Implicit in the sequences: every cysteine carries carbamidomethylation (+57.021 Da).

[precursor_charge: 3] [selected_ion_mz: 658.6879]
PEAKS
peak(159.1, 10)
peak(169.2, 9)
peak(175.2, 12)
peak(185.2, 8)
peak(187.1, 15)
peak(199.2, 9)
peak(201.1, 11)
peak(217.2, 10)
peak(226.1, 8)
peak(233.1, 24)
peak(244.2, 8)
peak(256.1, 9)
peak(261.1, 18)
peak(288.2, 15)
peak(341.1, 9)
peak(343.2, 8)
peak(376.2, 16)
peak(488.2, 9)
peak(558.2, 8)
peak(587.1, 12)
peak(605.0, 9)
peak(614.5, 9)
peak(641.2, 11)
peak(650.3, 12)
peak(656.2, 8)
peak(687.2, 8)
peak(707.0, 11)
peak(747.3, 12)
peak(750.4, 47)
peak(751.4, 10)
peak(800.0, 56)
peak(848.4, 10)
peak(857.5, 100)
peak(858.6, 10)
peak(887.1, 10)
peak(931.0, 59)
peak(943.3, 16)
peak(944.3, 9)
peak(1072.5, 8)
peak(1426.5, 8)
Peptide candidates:
#1 IFDVSLAREPVCVAEIR (confidence 0.99)
Formula: C87H144N24O26S; Explained intensity: 69%; Stretches of unproven order: A7-R8, P10-V11, C12-V13, A14-E15
Annotation: 857.5 -> y15++, 931.0 -> y16++, 800.0 -> y14++, 750.4 -> y13++, 233.1 -> a2, 261.1 -> b2, 376.2 -> b3, 943.3 -> y8, 288.2 -> y2, 650.3 -> y11++, 175.2 -> y1, 747.3 -> y6, 707.0 -> y12++, 848.4 -> y15-H2O++, 488.2 -> y4, 614.5 -> b11++, 944.3 -> y8 13C, 1072.5 -> y9, 244.2 -> b2-NH3

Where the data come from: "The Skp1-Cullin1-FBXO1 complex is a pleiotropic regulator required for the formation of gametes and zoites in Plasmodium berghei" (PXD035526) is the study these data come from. This sample is of Plasmodium berghei anka origin. Sample details: strain: ANKA; extract: anti-HA co-immunoprecipitation. Fragment masses are of low resolution, good to about 0.5 m/z.